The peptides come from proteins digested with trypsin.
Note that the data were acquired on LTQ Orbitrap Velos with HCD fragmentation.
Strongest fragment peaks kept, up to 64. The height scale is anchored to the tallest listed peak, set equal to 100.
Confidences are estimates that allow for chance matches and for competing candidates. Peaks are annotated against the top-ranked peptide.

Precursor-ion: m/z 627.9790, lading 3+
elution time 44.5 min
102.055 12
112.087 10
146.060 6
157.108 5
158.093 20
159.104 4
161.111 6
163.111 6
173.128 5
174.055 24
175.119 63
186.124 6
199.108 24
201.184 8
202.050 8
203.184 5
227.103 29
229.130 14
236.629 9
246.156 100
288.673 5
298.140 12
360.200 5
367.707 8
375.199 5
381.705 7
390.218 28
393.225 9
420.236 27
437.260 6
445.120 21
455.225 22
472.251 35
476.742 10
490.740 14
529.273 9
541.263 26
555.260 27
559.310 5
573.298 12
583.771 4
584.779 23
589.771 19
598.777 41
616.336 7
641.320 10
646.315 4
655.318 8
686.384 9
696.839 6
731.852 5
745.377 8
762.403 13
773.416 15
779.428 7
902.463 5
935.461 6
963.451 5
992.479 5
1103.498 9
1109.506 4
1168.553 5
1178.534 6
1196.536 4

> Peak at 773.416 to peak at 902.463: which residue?
For a gap of 129.047, the match is glutamate (E), with residue mass 129.043.

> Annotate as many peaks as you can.
immonium E	102.055
immonium R-NH3	112.087
y1-H2O	157.108
y1-NH3	158.093
y1	175.119
int TP	199.108
int PE	227.103
y2-NH3	229.130
y4^2	236.629
y2	246.156
b2^2	288.673
int PEA	298.140
y3	375.199
b4^2	381.705
b1	420.236
y4-NH3	455.225
y4	472.251
b5^2	490.740
b6^2	555.260
b2-NH3	559.310
y5	573.298
b7-H2O^2	589.771
b7^2	598.777
b3-NH3	616.336
b8-H2O^2	646.315
b8^2	655.318
y6	686.384
b9-H2O^2	696.839
y12^2	731.852
b4-NH3	745.377
b4	762.403
y7	773.416
y8	902.463
b5-NH3	963.451
y9-NH3	1103.498
b6	1109.506
a7	1168.553
b7-H2O	1178.534
b7	1196.536

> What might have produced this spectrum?
(+304.21)-DRGEW(+31.99)ESLTPEAR
Confidence: fairly confident